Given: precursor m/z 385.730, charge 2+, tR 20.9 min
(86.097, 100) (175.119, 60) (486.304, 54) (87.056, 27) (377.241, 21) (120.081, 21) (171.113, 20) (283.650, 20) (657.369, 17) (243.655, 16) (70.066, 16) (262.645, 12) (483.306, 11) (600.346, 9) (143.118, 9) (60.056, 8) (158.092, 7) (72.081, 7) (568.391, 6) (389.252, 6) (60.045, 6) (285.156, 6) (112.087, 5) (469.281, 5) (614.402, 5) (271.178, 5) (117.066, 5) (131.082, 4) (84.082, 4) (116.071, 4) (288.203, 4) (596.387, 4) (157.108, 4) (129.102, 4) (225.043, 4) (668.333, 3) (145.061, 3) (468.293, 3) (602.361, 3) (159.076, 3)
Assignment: LGNPTLR
Reliability: secure
Close rivals: -
Mods: none | Elemental formula: C33H59N11O10 | Calculated monoisotopic mass: 769.4446 Da | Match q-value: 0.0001 | Species: Frankia alni | Neutral mass: 769.445 Da
Fragment ions:
70.066: imm(P)
86.097: imm(L/I)
87.056: imm(N)
112.087: imm(R-NH3)
143.118: a2
157.108: y1-H2O
158.092: y1-NH3
171.113: b2
175.119: y1
243.655: y4++
271.178: y2-NH3
285.156: b3
288.203: y2
389.252: y3
468.293: y4-H2O
469.281: y4-NH3
486.304: y4
600.346: y5
657.369: y6

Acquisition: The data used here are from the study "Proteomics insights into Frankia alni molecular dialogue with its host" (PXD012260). The sample was prepared from Frankia alni ACN14a. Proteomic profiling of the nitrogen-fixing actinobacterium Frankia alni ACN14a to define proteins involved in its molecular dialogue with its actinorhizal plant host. The protease here was trypsin. Instrument = Q Exactive.